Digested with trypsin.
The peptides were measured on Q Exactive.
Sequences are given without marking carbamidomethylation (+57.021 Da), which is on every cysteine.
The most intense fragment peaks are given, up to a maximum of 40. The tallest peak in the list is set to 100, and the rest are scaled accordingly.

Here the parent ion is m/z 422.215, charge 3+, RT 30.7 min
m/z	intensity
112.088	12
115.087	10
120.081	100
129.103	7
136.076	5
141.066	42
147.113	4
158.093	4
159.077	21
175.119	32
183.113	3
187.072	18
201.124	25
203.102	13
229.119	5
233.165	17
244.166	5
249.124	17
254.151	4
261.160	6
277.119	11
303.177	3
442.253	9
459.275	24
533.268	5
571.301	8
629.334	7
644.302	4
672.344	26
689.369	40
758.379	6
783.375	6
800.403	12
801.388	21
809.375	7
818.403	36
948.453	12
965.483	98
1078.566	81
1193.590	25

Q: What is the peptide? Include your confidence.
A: ADLFETEQRR
Match confidence: very high

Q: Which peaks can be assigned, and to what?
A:
175.12: y1
459.28: y3
689.37: y5
965.48: y7
1078.57: y8
1193.59: y9
187.07: b2
158.09: y1-NH3
442.25: y3-NH3
571.30: y4-NH3
672.34: y5-NH3
800.40: y6-H2O
801.39: y6-NH3
948.45: y7-NH3
159.08: a2
201.12: internal DL-CO
229.12: internal DL
233.17: internal LF-CO
249.12: internal FE-CO
261.16: internal LF
277.12: internal FE
112.09: imm(R-NH3)
120.08: imm(F)

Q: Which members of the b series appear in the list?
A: b2.

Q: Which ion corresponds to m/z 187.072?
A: That peak, m/z 187.072, is b2: the first 2 residues (AD), charge 1+.